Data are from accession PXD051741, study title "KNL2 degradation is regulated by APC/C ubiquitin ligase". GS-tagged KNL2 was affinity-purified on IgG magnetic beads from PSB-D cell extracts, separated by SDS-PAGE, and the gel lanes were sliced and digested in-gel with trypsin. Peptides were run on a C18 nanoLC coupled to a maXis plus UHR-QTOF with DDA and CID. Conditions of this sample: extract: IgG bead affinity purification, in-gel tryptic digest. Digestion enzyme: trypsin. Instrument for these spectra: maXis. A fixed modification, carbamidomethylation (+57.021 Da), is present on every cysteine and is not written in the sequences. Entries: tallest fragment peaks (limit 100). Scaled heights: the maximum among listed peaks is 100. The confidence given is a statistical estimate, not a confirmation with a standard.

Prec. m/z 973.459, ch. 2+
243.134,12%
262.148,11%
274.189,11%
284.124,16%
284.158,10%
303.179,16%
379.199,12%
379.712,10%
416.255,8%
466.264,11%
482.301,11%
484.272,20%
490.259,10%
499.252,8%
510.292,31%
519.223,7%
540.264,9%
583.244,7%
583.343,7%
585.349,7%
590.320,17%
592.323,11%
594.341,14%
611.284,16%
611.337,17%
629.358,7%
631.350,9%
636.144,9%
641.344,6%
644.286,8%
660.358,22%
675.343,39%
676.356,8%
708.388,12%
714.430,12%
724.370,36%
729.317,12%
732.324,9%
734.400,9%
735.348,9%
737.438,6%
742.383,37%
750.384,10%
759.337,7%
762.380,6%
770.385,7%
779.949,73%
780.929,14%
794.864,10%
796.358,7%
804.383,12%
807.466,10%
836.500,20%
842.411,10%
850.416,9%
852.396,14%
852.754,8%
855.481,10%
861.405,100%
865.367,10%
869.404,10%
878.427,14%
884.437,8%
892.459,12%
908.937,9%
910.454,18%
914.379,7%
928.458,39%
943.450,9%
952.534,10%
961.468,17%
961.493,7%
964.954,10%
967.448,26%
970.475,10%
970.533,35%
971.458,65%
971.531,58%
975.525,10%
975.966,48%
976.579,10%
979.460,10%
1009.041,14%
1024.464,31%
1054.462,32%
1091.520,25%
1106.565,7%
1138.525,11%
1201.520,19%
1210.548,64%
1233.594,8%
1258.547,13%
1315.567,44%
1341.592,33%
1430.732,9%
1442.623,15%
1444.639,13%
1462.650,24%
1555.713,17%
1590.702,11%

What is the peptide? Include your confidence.
ELLQFGGFSECDFLQR (very high)

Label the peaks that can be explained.
y2+ at 303.179; y3+ at 416.255; y7+ at 967.448; y8+ at 1054.462; y9+ at 1201.520; y10+ at 1258.547; y11+ at 1315.567; y12+ at 1462.650; y13+ at 1590.702; y14++ at 852.396; y15++ at 908.937; b2+ at 243.134; b4+ at 484.272; b5+ at 631.350; b8+ at 892.459; y5-H2O+ at 660.358; y8-NH3++ at 519.223; y12-H2O+ at 1444.639; b4-H2O+ at 466.264; b9-H2O+ at 961.468; b10-NH3+ at 1091.520; prec-NH3++ at 964.954

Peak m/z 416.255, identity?
m/z 416.255 is due to y3+, that is, the last 3 residues (LQR), charge 1+.

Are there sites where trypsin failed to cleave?
No, none.

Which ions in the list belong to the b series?
b2, b4, b5 and b8.